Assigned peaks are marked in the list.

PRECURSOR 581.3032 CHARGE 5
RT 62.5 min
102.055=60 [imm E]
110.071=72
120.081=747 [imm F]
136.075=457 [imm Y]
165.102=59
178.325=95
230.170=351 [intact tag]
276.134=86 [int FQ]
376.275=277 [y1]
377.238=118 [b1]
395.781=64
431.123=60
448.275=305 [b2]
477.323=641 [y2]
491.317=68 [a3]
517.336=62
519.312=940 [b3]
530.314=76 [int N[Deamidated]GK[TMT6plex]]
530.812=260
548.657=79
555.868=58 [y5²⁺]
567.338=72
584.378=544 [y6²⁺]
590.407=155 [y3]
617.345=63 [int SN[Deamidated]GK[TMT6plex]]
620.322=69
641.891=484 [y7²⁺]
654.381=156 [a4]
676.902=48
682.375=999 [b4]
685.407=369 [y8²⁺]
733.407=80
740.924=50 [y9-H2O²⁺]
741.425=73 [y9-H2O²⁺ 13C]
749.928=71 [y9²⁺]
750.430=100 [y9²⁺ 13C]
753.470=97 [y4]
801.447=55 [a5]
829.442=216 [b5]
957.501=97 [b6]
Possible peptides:
  [TMT6plex]-FAAYFQQGDM[Oxidation]ESN[Deamidated]GK[TMT6plex]YITK[TMT6plex] | very strong
Modifications: a TMT 6/10/11-plex tag on the N-terminus, oxidation on M10, deamidation on N13, a TMT 6/10/11-plex tag on K15 and a TMT 6/10/11-plex tag on K19
Molecular formula: C123[13C]12H203N26[15N]3O39S
Calculated mass: 2901.4827 Da
Explained intensity: 88%
Bond coverage: 15 of 18
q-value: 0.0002
Precursor neutral mass: 2901.480 Da

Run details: The sample derives from Mus musculus. Experimental condition: strain: C57BL/6J; material: quadriceps muscle; extract: TiO2 phosphopeptide enrichment (acetyl-lysine flow-through); sex: female; mixed groups: young, aged, aged + Corylin, pooled reference. The protein sample was treated with trypsin for digestion. Spectra were acquired on Orbitrap Fusion Lumos.